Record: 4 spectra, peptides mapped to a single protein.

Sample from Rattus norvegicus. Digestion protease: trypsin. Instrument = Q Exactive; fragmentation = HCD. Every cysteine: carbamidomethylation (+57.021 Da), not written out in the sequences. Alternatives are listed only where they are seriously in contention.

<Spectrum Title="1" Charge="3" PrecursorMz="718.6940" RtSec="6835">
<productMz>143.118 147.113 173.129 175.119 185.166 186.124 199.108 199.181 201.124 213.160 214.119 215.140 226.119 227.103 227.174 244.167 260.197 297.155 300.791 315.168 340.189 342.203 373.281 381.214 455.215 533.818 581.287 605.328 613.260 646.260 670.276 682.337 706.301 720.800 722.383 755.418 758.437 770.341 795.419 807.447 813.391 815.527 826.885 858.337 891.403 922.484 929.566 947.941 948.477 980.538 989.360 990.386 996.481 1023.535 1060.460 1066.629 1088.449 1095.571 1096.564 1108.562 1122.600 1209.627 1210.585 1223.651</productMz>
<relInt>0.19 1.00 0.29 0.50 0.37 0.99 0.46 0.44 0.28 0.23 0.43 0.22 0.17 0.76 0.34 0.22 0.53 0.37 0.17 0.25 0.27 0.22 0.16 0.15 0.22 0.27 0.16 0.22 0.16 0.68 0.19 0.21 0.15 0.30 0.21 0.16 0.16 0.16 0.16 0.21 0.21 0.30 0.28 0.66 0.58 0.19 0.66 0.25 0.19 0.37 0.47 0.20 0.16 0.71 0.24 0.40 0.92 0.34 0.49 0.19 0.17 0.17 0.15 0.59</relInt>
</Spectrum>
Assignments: 147.113 = y1 +K, 260.197 = y2 +I, 373.281 = y3 +L, 815.527 = y7, 929.566 = y8 +N, 1066.629 = y9 +H, 533.818 = y9 2+, 646.260 = b5, 858.337 = b7 +PD, 1088.449 = b9 +MV, 613.260 = b10 2+ +H, 670.276 = b11 2+ +N, 720.800 = b12 2+ +T, 770.341 = b13 2+ +V, 826.885 = b14 2+ +L, 891.403 = b15 2+ +E, 947.941 = b16 2+ +L, 1060.460 = a9, 297.155 = int NTV-H2O, 315.168 = int NTV, 342.203 = int VLE
Match: CDVRDPDMVHNTVLELIK, 99%

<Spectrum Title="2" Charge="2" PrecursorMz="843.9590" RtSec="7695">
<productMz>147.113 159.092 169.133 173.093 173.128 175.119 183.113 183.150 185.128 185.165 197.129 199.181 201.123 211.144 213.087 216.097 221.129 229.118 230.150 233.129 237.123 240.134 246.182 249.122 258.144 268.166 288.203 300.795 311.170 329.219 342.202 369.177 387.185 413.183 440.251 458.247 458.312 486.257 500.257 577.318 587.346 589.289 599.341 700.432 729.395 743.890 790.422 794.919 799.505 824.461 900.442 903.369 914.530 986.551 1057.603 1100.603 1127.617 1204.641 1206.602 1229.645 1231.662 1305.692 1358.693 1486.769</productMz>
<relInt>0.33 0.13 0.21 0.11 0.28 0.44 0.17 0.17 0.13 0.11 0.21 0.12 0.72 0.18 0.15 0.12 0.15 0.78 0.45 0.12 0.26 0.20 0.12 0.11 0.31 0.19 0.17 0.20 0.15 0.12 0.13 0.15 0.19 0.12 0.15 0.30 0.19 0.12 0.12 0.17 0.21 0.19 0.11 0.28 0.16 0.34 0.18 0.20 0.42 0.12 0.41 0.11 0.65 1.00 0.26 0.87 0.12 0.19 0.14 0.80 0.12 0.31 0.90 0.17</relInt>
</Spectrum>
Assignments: 175.119 = y1 +R, 288.203 = y2 +I, 458.312 = y4 +GL, 587.346 = y5 +E, 700.432 = y6 +I, 799.505 = y7 +V, 914.530 = y8 +D, 1100.603 = y9 +W, 1229.645 = y10 +E, 1358.693 = y11 +E, 1486.769 = y12 +K, 743.890 = y12 2+, 201.123 = b2 +VT, 329.219 = b3 +K, 183.113 = b2-H2O, 440.251 = b4-H2O, 173.128 = a2, 230.150 = int TK, 240.134 = int KE-H2O, 258.144 = int KE, 342.202 = int VIE, 369.177 = int KEE-H2O, 387.185 = int KEE, 159.092 = immonium W
Match: VTKEEWDVIEGLIR, 99%

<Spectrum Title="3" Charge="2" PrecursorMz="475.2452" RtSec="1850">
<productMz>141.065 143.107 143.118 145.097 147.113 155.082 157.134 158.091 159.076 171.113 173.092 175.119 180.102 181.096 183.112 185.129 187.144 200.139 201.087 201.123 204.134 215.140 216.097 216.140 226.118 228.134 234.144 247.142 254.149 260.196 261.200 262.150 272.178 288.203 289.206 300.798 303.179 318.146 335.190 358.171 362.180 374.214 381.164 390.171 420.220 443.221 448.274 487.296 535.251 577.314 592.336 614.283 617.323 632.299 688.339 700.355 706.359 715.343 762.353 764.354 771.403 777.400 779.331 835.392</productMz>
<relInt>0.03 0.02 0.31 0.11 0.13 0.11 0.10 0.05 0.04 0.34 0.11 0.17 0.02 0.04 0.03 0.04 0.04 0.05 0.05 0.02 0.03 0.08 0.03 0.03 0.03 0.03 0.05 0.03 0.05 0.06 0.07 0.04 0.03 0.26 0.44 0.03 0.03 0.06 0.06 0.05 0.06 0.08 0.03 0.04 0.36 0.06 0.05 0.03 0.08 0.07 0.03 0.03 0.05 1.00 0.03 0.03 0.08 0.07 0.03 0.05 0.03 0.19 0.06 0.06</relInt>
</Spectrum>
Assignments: 147.113 = y1 +K, 234.144 = y2 +S, 335.190 = y3 +T, 448.274 = y4 +I, 577.314 = y5 +E, 706.359 = y6 +E, 777.400 = y7 +A, 173.092 = b2 +AT, 688.339 = y6-H2O, 155.082 = b2-H2O, 226.118 = b3-H2O, 145.097 = a2
Match: ATAEEITSK, 99%

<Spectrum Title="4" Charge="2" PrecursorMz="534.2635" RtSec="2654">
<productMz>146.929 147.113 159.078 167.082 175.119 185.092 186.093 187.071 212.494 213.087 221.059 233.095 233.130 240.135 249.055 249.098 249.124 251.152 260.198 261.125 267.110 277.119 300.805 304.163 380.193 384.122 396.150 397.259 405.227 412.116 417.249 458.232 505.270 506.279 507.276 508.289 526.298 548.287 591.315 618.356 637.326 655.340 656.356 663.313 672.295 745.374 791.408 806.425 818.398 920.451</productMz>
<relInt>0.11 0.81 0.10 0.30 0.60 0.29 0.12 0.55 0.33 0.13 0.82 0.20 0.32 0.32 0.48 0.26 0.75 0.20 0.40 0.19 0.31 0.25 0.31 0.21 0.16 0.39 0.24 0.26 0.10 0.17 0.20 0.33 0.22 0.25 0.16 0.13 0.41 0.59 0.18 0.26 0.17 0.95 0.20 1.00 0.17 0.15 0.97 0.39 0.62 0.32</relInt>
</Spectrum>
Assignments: 175.119 = y1 +R, 304.163 = y2 +E, 417.249 = y3 +I, 548.287 = y4 +M, 663.313 = y5 +D, 791.408 = y6 +K, 920.451 = y7 +E, 277.119 = b2 +FE, 249.124 = a2
Match: FEKDMIER, 99%

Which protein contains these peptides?
2,4-dienoyl-CoA reductase [(3E)-enoyl-CoA-producing], mitochondrial (Decr1, Q64591).

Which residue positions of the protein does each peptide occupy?
ATAEEITSK (98-106), CDVRDPDMVHNTVLELIK (116-133), FEKDMIER (258-265), VTKEEWDVIEGLIR (317-330).

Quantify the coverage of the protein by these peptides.
The protein has 335 residues and they cover 49 of them (15%).